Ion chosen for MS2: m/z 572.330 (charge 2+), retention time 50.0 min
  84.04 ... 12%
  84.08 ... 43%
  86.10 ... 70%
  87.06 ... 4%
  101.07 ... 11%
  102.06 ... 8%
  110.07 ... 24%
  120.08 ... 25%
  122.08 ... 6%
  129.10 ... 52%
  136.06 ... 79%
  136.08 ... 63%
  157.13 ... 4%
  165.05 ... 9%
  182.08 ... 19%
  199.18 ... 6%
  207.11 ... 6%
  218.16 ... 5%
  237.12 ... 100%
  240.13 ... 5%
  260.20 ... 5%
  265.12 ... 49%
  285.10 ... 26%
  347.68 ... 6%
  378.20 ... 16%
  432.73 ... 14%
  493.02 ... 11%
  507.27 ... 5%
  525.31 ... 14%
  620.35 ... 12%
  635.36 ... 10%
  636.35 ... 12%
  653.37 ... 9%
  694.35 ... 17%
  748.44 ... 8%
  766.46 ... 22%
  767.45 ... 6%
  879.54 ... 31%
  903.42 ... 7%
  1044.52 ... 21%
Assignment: TYLIQHQKI
P(correct): 99%
Could also be: none found
Elemental formula: C53H86N14O14; Calculated monoisotopic mass: 1142.6448 Da; Bonds covered: 5 of 8; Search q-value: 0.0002; Neutral mass: 1142.645 Da; Residues the ladder does not order: T1-Y2, H6-Q7, K8-I9
Matched peaks:
imm(Q-NH3): 84.04
imm(K-NH3): 84.08
imm(L/I): 86.10
imm(Q): 101.07
imm(H): 110.07
imm(Y): 136.08
a2: 237.12
y2: 260.20
b2: 265.12
b3: 378.20
internal IQHQ: 507.27
y4: 525.31
y5-NH3: 636.35
y5: 653.37
y6: 766.46
y7: 879.54

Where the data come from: The origin of the sample is Homo sapiens. The sample: extract: MHC class I immunoprecipitated peptides. Digestion protocol: none (no protease). The mass spectrometer used for acquisition was orbitrap.